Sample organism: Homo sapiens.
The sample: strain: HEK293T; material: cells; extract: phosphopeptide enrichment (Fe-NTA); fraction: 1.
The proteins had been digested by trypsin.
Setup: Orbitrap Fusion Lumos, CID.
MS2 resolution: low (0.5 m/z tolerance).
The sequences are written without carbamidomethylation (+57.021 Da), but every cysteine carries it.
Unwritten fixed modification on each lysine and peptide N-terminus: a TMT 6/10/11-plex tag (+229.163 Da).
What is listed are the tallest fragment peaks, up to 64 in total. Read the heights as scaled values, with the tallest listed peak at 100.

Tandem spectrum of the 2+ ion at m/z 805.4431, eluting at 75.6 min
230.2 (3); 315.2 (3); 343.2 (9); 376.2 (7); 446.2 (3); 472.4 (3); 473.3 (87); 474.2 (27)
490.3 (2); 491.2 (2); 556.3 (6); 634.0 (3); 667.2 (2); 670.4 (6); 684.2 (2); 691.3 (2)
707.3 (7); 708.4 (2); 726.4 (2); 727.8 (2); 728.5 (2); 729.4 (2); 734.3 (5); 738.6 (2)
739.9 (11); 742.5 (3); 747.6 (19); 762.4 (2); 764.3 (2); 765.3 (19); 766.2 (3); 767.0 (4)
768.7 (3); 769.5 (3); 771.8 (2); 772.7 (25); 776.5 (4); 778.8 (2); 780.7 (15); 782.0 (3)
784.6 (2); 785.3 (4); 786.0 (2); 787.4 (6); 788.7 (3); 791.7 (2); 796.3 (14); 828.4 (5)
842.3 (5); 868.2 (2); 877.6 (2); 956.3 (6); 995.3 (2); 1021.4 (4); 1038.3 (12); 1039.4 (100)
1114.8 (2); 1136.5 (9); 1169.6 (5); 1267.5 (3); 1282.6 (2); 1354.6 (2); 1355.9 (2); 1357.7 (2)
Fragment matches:
* 376.2 = y1
* 473.3 = y2
* 1039.4 = y7
* 1136.5 = y8
* 1267.5 = y9
* 343.2 = b1
* 474.2 = b2
* 670.4 = b4
* 828.4 = b6
* 556.3 = y3-H3PO4
* 764.3 = y4-H2O
* 765.3 = y4-NH3
* 842.3 = y6-H3PO4
* 1021.4 = y7-H2O
* 1169.6 = y9-H3PO4
* 315.2 = a1
* 446.2 = a2
* 796.3 = precursor-H2O^2
* 766.2 = y4-NH3 isotope
Likeliest peptide: LMPVSAQT(+79.97)PK
Certainty: 0.99
Calculated monoisotopic mass: 1608.8716 Da; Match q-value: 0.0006; Organism: Homo sapiens; Order taken from the database: S5-A6, Q7-T8